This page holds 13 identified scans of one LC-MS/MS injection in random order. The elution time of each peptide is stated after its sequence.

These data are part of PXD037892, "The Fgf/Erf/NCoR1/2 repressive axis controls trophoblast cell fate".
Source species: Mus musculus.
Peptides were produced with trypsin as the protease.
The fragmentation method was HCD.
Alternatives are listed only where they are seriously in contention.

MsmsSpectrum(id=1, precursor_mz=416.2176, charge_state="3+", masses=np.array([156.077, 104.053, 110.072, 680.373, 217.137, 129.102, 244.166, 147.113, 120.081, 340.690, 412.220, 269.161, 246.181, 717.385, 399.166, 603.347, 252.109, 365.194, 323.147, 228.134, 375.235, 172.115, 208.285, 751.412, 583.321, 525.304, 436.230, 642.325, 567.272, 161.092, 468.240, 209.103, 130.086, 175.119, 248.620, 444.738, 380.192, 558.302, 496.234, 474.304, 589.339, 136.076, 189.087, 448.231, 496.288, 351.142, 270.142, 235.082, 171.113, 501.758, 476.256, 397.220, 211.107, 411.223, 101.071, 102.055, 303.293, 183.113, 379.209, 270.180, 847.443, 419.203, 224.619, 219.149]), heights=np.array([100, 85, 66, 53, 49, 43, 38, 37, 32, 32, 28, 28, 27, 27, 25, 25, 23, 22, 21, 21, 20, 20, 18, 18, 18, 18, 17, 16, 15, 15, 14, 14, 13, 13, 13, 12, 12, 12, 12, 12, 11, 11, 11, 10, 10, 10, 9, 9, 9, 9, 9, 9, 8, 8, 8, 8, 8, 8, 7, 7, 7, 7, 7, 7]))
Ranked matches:
#1 MLNHAPSVQIH, probability 99%
Ions assigned: 101.07 -> Imm-Q, 104.05 -> Imm-M, 110.07 -> Imm-H, 156.08 -> y1, 209.10 -> internal HA, 217.14 -> a2, 228.13 -> internal LN, 248.62 -> b4²⁺, 252.11 -> internal NH, 269.16 -> y2, 323.15 -> internal NHA, 340.69 -> y6²⁺, 365.19 -> internal LNH, 379.21 -> y3-H2O, 380.19 -> y3-NH3, 397.22 -> y3, 412.22 -> internal PSVQ, 436.23 -> internal LNHA, 444.74 -> y8²⁺, 468.24 -> a4, 496.23 -> b4, 496.29 -> y4, 501.76 -> y9²⁺, 525.30 -> internal PSVQI, 558.30 -> y10²⁺, 567.27 -> b5, 583.32 -> y5, 680.37 -> y6, 751.41 -> y7
Eluted at 58.4 min

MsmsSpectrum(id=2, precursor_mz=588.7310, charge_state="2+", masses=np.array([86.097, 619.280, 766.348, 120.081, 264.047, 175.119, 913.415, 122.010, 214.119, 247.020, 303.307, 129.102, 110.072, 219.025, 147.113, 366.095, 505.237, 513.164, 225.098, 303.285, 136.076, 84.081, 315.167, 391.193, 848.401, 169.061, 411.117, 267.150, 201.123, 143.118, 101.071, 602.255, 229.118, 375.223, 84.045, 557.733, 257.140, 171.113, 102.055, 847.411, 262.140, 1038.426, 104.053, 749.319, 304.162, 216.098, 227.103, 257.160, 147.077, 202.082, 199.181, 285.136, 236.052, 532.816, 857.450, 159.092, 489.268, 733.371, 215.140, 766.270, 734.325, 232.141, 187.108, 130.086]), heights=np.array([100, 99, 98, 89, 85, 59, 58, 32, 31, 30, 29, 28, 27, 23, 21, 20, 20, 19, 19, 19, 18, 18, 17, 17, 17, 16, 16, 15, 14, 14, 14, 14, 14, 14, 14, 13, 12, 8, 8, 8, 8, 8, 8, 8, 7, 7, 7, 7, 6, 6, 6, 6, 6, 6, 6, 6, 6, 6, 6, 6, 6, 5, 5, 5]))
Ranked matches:
#1 C(+45.99)NFFNNSER, probability 99%
Ions assigned: 84.05 -> Imm-E-H2O, 102.06 -> Imm-E, 120.08 -> Imm-F, 122.01 -> a1, 175.12 -> y1, 202.08 -> internal NS, 236.05 -> a2, 247.02 -> b2-NH3, 264.05 -> b2, 304.16 -> y2, 391.19 -> y3, 411.12 -> b3, 505.24 -> y4, 602.26 -> y5-NH3, 619.28 -> y5, 749.32 -> y6-NH3, 766.35 -> y6, 913.42 -> y7
Eluted at 93.3 min

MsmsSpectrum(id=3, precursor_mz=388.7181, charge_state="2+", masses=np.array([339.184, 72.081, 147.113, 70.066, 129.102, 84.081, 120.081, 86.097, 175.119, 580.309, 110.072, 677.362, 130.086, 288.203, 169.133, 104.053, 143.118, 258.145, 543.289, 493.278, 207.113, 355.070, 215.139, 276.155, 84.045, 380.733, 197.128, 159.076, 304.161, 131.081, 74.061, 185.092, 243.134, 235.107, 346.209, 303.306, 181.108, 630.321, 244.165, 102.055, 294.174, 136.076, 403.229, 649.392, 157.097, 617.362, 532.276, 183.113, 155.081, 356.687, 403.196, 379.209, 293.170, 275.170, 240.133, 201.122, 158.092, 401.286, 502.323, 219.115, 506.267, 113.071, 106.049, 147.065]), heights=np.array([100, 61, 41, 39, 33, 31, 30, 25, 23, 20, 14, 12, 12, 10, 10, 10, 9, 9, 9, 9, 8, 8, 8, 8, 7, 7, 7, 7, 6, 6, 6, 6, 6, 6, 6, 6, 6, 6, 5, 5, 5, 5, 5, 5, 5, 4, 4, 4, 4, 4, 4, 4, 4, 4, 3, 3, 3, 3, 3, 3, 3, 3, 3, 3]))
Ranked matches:
#1 VPSFAQK, probability 99%
Ions assigned: 70.07 -> Imm-P, 72.08 -> Imm-V, 84.05 -> Imm-Q-NH3, 84.08 -> Imm-K-NH3, 120.08 -> Imm-F, 129.10 -> y1-H2O, 130.09 -> y1-NH3, 147.11 -> y1, 157.10 -> internal PS-CO, 169.13 -> a2, 185.09 -> internal PS, 197.13 -> b2, 207.11 -> internal SF-CO, 235.11 -> internal SF, 258.15 -> y2-NH3, 275.17 -> y2, 339.18 -> y6²⁺, 346.21 -> y3, 403.20 -> internal PSFA, 493.28 -> y4, 580.31 -> y5, 630.32 -> b6, 677.36 -> y6
Eluted at 44.7 min

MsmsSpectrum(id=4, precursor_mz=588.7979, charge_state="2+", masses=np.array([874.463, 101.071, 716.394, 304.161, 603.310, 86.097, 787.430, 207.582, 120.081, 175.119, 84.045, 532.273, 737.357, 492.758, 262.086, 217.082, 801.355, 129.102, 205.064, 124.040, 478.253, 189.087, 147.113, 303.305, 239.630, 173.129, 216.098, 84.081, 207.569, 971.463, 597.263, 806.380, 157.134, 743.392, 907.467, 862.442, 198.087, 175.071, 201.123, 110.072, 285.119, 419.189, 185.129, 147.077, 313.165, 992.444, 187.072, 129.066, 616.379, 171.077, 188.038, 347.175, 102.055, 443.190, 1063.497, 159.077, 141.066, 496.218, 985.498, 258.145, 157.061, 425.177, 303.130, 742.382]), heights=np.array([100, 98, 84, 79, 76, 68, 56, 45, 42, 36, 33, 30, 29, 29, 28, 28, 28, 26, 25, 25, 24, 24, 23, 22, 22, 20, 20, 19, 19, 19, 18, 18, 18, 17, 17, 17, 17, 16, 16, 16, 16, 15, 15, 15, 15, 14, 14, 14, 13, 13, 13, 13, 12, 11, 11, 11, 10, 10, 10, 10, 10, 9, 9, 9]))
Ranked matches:
#1 SSQSALALDER, probability 99%
Ions assigned: 84.05 -> Imm-E-H2O, 86.10 -> Imm-L/I, 101.07 -> Imm-Q, 102.06 -> Imm-E, 141.07 -> internal SA-H2O, 147.08 -> a2, 157.06 -> b2-H2O, 157.13 -> internal AL-CO, 159.08 -> internal SA, 175.07 -> b2, 175.12 -> y1, 185.13 -> internal AL, 198.09 -> internal SQ-H2O, 216.10 -> internal SQ, 285.12 -> b3-H2O, 303.13 -> b3, 304.16 -> y2, 419.19 -> y3, 443.19 -> b5-H2O, 492.76 -> y9-H2O²⁺, 532.27 -> y4, 603.31 -> y5, 716.39 -> y6, 787.43 -> y7, 874.46 -> y8, 985.50 -> y9-NH3
Eluted at 61.0 min

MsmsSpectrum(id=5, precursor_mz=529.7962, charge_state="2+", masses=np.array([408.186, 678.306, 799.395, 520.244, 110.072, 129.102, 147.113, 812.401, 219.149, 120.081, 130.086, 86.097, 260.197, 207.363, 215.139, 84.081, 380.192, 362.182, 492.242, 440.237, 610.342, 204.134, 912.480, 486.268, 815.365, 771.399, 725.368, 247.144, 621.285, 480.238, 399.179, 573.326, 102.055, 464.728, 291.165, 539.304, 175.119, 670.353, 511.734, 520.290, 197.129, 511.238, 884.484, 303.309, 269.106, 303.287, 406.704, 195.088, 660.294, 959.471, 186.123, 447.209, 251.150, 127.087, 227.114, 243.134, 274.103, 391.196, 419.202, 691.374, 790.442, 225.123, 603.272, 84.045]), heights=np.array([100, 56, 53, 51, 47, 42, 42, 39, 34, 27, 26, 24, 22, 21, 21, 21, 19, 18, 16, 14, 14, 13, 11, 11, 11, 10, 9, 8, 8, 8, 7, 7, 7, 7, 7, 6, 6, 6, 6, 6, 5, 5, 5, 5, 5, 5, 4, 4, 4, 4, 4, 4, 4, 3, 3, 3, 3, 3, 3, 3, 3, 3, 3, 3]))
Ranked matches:
#1 SRLEPSELK, probability 95%
Ions assigned: 84.05 -> Imm-E-H2O, 84.08 -> Imm-K-NH3, 86.10 -> Imm-L/I, 102.06 -> Imm-E, 129.10 -> y1-H2O, 130.09 -> y1-NH3, 147.11 -> y1, 227.11 -> b2-NH3, 260.20 -> y2, 391.20 -> b7-H2O²⁺, 486.27 -> b4, 573.33 -> y5, 670.35 -> b6, 771.40 -> a7, 799.40 -> b7, 884.48 -> a8, 912.48 -> b8
Eluted at 39.4 min

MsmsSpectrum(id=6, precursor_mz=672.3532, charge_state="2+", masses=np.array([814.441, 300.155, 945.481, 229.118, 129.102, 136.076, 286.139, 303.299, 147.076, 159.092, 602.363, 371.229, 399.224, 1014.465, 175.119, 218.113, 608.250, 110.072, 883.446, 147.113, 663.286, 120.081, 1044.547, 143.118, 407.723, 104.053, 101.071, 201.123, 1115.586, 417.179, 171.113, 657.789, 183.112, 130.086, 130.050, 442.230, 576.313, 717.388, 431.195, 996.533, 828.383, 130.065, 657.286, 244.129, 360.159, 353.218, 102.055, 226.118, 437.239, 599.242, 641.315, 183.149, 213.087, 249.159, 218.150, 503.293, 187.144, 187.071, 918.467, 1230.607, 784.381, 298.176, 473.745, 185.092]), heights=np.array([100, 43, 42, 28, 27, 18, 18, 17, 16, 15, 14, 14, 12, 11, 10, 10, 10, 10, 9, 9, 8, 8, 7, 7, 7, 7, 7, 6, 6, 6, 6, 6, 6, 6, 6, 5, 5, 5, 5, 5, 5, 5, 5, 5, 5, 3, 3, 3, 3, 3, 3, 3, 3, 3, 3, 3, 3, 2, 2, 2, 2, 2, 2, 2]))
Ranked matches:
#1 IDAVMPDVVQTR, probability 99%
Ions assigned: 101.07 -> Imm-Q, 104.05 -> Imm-M, 143.12 -> internal AV-CO, 171.11 -> internal AV, 175.12 -> y1, 185.09 -> internal PD-CO, 187.07 -> internal DA, 201.12 -> a2, 213.09 -> internal PD, 229.12 -> b2, 286.14 -> internal DAV, 300.16 -> b3, 371.23 -> a4, 399.22 -> b4, 407.72 -> y7²⁺, 417.18 -> internal DAVM, 442.23 -> internal DVVQ, 503.29 -> y4, 602.36 -> y5, 717.39 -> y6, 814.44 -> y7, 945.48 -> y8, 1044.55 -> y9, 1115.59 -> y10, 1230.61 -> y11
Eluted at 105.1 min

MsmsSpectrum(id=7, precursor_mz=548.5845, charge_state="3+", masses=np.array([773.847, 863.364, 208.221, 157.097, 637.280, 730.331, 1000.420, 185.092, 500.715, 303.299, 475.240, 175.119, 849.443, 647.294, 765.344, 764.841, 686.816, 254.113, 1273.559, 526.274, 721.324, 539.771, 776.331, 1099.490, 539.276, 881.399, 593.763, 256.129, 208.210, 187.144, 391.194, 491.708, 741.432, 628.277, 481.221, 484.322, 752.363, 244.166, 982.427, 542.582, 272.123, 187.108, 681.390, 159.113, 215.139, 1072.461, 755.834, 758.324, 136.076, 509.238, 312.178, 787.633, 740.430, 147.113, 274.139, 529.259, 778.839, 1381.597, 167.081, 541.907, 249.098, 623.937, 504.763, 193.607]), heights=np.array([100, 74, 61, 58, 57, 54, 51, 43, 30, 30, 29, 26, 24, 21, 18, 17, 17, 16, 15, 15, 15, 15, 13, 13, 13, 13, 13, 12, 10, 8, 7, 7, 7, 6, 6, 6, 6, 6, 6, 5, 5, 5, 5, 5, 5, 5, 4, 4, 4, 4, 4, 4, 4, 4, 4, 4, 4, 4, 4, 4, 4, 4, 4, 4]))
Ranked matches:
#1 PSSVSSVHSEGDYHR, probability 99%
Ions assigned: 136.08 -> Imm-Y, 157.10 -> a2, 159.11 -> internal SV-CO, 167.08 -> b2-H2O, 175.12 -> y1, 185.09 -> b2, 187.11 -> internal SV, 254.11 -> b3-H2O, 256.13 -> internal SSV-H2O, 272.12 -> b3, 274.14 -> internal SSV, 312.18 -> y2, 391.19 -> b8²⁺, 475.24 -> y3, 491.71 -> y8-H2O²⁺, 500.72 -> y8²⁺, 542.58 -> prec-H2O³⁺, 593.76 -> y10²⁺, 628.28 -> y11-H2O²⁺, 637.28 -> y11²⁺, 647.29 -> y5, 686.82 -> y12²⁺, 721.32 -> y13-H2O²⁺, 730.33 -> y13²⁺, 758.32 -> y6-H2O, 764.84 -> y14-H2O²⁺, 765.34 -> y14-H2O²⁺ 13C, 773.85 -> y14²⁺, 776.33 -> y6, 863.36 -> y7, 1000.42 -> y8, 1099.49 -> y9, 1273.56 -> y11
Eluted at 29.2 min

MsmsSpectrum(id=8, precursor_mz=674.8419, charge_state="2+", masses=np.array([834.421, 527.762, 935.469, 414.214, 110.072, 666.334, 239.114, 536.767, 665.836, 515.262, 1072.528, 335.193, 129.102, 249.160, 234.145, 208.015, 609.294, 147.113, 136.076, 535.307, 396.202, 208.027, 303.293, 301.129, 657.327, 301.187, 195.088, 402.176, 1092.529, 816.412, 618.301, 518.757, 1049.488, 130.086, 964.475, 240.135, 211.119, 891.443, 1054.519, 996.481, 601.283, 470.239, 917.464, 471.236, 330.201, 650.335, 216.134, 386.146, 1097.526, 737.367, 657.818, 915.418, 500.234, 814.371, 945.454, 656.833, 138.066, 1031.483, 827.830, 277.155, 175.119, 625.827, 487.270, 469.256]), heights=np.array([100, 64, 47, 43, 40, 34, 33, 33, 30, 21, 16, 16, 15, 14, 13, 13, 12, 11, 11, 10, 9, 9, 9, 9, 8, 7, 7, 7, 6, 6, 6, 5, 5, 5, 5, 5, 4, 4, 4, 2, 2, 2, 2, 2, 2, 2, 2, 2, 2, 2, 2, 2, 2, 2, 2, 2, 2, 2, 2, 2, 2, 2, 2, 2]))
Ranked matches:
#1 LYHTPSDTVTSK, probability 99%
Ions assigned: 110.07 -> Imm-H, 129.10 -> y1-H2O, 130.09 -> y1-NH3, 136.08 -> Imm-Y, 147.11 -> y1, 211.12 -> internal HT-CO, 216.13 -> y2-H2O, 234.15 -> y2, 239.11 -> internal HT, 249.16 -> a2, 277.16 -> b2, 301.13 -> internal YH, 335.19 -> y3, 396.20 -> b3-H2O, 402.18 -> internal YHT, 414.21 -> b3, 487.27 -> a4, 500.23 -> internal PSDTV, 515.26 -> b4, 527.76 -> y10-H2O²⁺, 535.31 -> y5, 536.77 -> y10²⁺, 601.28 -> internal PSDTVT, 609.29 -> y11-H2O²⁺, 618.30 -> y11²⁺, 650.34 -> y6, 665.84 -> prec-H2O²⁺, 666.33 -> prec-NH3²⁺, 737.37 -> y7, 814.37 -> b7, 816.41 -> y8-H2O, 834.42 -> y8, 915.42 -> b8, 917.46 -> y9-H2O, 935.47 -> y9, 996.48 -> b9-H2O, 1054.52 -> y10-H2O, 1072.53 -> y10, 1097.53 -> b10-H2O
Eluted at 41.7 min

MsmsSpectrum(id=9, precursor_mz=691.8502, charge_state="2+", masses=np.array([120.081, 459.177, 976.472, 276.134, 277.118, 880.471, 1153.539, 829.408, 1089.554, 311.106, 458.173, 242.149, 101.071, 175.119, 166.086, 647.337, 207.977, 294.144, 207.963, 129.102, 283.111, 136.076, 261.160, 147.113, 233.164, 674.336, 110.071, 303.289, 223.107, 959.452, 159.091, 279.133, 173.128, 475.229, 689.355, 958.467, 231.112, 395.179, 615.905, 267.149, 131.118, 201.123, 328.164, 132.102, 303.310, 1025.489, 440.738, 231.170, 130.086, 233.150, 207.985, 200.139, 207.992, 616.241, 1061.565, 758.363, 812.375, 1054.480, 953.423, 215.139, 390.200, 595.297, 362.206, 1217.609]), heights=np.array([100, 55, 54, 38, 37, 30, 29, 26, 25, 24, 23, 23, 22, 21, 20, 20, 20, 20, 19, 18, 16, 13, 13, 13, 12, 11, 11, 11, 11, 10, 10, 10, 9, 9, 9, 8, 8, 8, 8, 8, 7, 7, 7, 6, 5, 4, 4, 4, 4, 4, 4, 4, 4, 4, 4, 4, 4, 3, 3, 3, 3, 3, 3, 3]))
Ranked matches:
#1 AKLDENSAFLQF, probability 99%
Ions assigned: 101.07 -> Imm-Q, 120.08 -> Imm-F, 166.09 -> y1, 200.14 -> b2, 276.13 -> y2-H2O, 277.12 -> y2-NH3, 294.14 -> y2, 390.20 -> y3-NH3, 758.36 -> b7, 812.38 -> b8-NH3, 829.41 -> b8, 958.47 -> b9-H2O, 959.45 -> b9-NH3, 976.47 -> b9, 1061.57 -> a10, 1089.55 -> b10, 1217.61 -> b11
Eluted at 135.9 min

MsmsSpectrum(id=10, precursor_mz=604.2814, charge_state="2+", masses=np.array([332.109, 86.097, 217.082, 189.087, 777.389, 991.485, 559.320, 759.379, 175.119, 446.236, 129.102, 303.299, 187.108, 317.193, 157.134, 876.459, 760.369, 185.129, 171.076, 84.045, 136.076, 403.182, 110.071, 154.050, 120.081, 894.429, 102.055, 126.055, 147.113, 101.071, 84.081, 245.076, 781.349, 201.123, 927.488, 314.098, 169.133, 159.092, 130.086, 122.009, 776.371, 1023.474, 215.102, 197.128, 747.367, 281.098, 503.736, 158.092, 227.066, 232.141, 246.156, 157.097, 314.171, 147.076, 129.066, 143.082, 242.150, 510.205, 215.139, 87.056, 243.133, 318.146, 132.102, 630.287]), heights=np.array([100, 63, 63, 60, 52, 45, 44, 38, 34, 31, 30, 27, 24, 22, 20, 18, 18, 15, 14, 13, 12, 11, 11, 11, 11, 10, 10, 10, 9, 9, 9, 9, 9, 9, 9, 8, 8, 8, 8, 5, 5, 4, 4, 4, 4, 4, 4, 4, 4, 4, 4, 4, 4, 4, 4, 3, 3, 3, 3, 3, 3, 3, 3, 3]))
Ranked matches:
#1 SEDVW(+31.99)LEAAR, probability 90%
Ions assigned: 84.05 -> Imm-E-H2O, 86.10 -> Imm-L/I, 102.06 -> Imm-E, 143.08 -> internal AA, 158.09 -> y1-NH3, 159.09 -> Imm-W, 175.12 -> y1, 187.11 -> internal DV-CO, 189.09 -> a2, 215.10 -> internal DV, 215.14 -> internal LE-CO, 217.08 -> b2, 227.07 -> internal ED-H2O, 243.13 -> internal LE, 245.08 -> internal ED, 246.16 -> y2, 314.10 -> b3-H2O, 314.17 -> internal LEA, 317.19 -> y3, 318.15 -> internal VW(+31.99), 332.11 -> b3, 446.24 -> y4, 559.32 -> y5, 759.38 -> y6-H2O, 760.37 -> y6-NH3, 777.39 -> y6, 876.46 -> y7, 991.49 -> y8
Eluted at 104.0 min

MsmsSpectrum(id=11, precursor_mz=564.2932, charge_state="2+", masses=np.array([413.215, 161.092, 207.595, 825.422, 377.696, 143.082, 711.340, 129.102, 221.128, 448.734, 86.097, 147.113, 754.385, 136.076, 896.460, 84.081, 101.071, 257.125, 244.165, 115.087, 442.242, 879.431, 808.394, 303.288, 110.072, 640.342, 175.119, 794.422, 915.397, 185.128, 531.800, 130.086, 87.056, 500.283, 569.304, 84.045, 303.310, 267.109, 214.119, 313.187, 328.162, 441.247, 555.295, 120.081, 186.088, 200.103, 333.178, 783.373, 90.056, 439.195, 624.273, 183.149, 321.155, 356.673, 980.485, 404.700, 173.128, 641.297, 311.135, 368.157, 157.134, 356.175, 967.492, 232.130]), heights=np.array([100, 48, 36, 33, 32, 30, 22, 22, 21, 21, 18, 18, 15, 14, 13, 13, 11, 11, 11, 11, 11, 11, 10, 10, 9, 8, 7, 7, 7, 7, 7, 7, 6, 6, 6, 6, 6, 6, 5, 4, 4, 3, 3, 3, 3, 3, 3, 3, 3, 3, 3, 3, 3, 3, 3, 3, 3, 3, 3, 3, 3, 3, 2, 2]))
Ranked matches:
#1 LAQQQANAAAAA, probability 99%
Ions assigned: 84.05 -> Imm-Q-NH3, 86.10 -> Imm-L/I, 87.06 -> Imm-N, 90.06 -> y1, 101.07 -> Imm-Q, 143.08 -> y2-H2O, 157.13 -> a2, 161.09 -> y2, 185.13 -> b2, 214.12 -> y3-H2O, 232.13 -> y3, 257.13 -> internal ANA, 313.19 -> b3, 328.16 -> internal AQQ, 441.25 -> b4, 569.30 -> b5, 640.34 -> b6, 754.39 -> b7, 808.39 -> b8-NH3, 825.42 -> b8, 879.43 -> b9-NH3, 896.46 -> b9, 967.49 -> b10
Eluted at 45.4 min

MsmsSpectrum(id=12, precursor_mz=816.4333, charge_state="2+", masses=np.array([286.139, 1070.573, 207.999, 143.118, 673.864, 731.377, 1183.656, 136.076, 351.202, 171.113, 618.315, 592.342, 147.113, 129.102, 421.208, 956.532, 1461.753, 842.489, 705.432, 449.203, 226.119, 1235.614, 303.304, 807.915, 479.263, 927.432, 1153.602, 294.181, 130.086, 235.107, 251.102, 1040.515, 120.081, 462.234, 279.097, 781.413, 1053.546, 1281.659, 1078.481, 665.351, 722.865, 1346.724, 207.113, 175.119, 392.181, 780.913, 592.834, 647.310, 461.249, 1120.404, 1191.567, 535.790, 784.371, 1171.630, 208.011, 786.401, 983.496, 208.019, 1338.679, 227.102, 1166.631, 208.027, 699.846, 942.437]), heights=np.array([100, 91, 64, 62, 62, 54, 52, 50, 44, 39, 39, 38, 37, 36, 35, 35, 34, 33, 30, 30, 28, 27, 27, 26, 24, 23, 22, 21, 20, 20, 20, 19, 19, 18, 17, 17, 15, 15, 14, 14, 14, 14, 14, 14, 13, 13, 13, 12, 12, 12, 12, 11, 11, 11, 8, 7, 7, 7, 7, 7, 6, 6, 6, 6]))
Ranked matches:
#1 AVDYLNNHLLQGFK, probability 99%
Ions assigned: 120.08 -> Imm-F, 129.10 -> y1-H2O, 130.09 -> y1-NH3, 136.08 -> Imm-Y, 143.12 -> a2, 147.11 -> y1, 171.11 -> b2, 251.10 -> internal DY-CO, 279.10 -> internal DY, 286.14 -> b3, 294.18 -> y2, 351.20 -> y3, 392.18 -> internal DYL, 421.21 -> a4, 449.20 -> b4, 461.25 -> y4-H2O, 462.23 -> y4-NH3, 479.26 -> y4, 535.79 -> y9²⁺, 592.34 -> y5, 665.35 -> y11-NH3²⁺, 673.86 -> y11²⁺, 705.43 -> y6, 722.87 -> y12-NH3²⁺, 731.38 -> y12²⁺, 780.91 -> y13²⁺, 781.41 -> y13²⁺ 13C, 807.92 -> prec-NH3²⁺, 842.49 -> y7, 927.43 -> b8, 956.53 -> y8, 1040.52 -> b9, 1053.55 -> y9-NH3, 1070.57 -> y9, 1153.60 -> b10, 1166.63 -> y10-NH3, 1183.66 -> y10, 1281.66 -> b11, 1338.68 -> b12, 1346.72 -> y11, 1461.75 -> y12
Eluted at 120.3 min

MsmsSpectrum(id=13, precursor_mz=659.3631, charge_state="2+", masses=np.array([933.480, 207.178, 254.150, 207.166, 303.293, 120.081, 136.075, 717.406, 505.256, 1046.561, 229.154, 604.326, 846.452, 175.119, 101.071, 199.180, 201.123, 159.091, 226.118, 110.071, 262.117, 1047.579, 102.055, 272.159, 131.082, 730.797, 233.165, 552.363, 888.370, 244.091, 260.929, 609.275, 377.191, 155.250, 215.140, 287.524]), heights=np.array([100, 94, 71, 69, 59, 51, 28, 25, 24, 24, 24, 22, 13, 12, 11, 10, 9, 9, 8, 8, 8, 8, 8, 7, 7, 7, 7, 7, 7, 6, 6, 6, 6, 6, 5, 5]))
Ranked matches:
#1 GTLISELVQAMR, probability 99%
Ions assigned: 101.07 -> Imm-Q, 102.06 -> Imm-E, 131.08 -> a2, 175.12 -> y1, 201.12 -> internal IS, 215.14 -> internal TL, 254.15 -> b3-H2O, 272.16 -> b3, 377.19 -> y3, 505.26 -> y4, 604.33 -> y5, 717.41 -> y6, 846.45 -> y7, 933.48 -> y8, 1046.56 -> y9
Eluted at 172.4 min